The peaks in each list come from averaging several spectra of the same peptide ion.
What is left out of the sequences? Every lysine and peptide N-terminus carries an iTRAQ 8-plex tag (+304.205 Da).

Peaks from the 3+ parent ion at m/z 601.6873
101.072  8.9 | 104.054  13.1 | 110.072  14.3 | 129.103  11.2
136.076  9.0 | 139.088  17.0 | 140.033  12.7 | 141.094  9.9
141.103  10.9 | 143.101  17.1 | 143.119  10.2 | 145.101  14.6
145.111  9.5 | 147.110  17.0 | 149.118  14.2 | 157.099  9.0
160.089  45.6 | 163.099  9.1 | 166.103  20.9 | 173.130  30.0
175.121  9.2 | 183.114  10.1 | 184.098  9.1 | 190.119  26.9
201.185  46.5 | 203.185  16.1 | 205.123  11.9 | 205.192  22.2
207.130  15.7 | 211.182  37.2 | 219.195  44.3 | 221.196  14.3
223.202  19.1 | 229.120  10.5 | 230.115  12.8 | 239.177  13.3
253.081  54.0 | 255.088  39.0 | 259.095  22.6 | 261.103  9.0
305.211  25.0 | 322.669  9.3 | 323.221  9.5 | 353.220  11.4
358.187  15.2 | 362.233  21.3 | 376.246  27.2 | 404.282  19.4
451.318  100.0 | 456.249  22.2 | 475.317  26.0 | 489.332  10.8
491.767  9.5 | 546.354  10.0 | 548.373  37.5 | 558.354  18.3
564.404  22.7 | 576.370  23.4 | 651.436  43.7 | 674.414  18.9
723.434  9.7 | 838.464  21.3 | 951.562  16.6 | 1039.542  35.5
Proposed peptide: GLTFDSGGISIK
Estimated probability: 0.99
Lower-ranked matches: none close
Modified residues: only the fixed ones; Calculated mass: 1802.0399 Da; Intensity explained: 29%; Bond coverage: 9 of 11
Fragment annotation: y1 451.318, y3 651.436, a3 548.373, b8 1039.542, b2 475.317, cleaved tag 305.211, b3 576.370, y2 564.404, b1 362.233, b5 838.464, b3-18 558.354, b4 723.434

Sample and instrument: This one is from Escherichia coli. Spectra were acquired by HCD fragmentation.